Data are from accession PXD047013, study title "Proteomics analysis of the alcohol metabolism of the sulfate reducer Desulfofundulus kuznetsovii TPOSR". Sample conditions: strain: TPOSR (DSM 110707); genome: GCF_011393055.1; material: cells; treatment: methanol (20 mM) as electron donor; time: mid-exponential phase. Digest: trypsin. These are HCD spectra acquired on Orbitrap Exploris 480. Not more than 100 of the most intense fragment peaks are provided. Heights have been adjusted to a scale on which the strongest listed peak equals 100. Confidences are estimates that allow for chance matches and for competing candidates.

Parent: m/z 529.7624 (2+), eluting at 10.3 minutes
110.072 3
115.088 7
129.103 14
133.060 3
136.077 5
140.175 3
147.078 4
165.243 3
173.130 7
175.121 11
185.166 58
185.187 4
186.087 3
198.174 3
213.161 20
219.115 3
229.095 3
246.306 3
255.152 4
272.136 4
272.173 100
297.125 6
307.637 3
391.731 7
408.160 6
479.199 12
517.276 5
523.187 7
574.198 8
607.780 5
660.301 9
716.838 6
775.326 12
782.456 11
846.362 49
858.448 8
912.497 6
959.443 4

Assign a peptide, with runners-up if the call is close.
VIADDSADPR [secure, 99%]

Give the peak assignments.
175.121 y(1) | 185.166 a(2) | 213.161 b(2) | 272.173 y(2) | 660.301 y(6) | 775.326 y(7) | 846.362 y(8) | 959.443 y(9)

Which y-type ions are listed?
y1, y2, y6, y7, y8 and y9.

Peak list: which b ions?
b2.